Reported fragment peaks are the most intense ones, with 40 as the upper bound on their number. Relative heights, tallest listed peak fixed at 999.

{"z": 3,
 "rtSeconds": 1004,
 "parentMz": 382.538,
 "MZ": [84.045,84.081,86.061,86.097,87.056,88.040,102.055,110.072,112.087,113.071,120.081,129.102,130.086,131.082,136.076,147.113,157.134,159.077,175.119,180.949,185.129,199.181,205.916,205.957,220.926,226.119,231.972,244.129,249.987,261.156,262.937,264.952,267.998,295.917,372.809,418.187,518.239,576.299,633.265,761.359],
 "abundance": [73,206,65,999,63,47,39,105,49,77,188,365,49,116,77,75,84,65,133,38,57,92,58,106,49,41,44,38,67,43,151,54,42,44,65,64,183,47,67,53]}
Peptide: GTLIKDPC[Carbamidomethyl]NK
Confidence: 0.99
Chemical formula: C48H84N14O16S; Monoisotopic mass: 1144.5910 Da; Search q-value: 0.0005; Neutral mass: 1144.592 Da; Residues the ladder does not order: G1-T2, P7-C8
Peaks accounted for: 86.097: immonium L/I, 129.102: y1-18, 84.081: immonium K-17, 518.239: y4, 131.082: y2^2, 147.113: y1, 633.265: y5, 159.077: b2, 87.056: immonium N, 761.359: y6, 130.086: y1-17, 88.040: immonium D, 261.156: y2, 244.129: y2-17

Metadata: The proteins underwent trypsin digestion. For these spectra the fragmentation method was HCD.